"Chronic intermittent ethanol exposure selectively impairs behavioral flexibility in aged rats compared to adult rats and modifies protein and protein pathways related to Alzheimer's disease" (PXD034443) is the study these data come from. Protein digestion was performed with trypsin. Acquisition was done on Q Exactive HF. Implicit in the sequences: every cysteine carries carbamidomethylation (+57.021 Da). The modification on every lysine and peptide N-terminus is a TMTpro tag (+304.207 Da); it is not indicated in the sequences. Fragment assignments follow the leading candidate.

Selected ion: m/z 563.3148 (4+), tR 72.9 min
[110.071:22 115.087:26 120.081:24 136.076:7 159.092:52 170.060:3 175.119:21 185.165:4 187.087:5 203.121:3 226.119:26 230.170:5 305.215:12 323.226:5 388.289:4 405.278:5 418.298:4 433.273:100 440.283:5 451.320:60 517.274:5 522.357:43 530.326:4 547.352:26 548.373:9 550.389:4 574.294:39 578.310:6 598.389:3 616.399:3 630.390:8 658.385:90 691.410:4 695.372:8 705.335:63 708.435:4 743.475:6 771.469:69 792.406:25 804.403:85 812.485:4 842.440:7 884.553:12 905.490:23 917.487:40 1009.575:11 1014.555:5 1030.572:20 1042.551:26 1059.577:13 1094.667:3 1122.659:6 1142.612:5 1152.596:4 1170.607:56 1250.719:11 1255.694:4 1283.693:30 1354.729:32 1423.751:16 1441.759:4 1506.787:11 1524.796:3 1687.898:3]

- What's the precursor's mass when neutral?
  Neutral mass: 2249.230 Da; formula: (m/z − 1.00728) × 4.

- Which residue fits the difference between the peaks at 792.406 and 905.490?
  Subtraction gives 113.084, which matches the residue mass of leucine or isoleucine (L/I) (113.084).

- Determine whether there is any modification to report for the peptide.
  No, none.

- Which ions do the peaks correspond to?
  immonium H 110.071
immonium W 159.092
cleaved tag 305.215
y1 451.320
y2 522.357
b3 578.310
y3-NH3 691.410
y3 708.435
b5 792.406
b6 905.490
a7 1014.555
b7 1042.551
a8 1142.612
b8-H2O 1152.596
b8 1170.607
a9 1255.694
b9 1283.693
b10 1354.729
b11-H2O 1423.751
b11 1441.759
b12-H2O 1524.796

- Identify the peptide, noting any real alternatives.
  1. SGEVDLHQLASTWAK | 99%

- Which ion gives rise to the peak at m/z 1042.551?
  The signal at m/z 1042.551 corresponds to b7, namely the first 7 residues (SGEVDLH), charge 1+.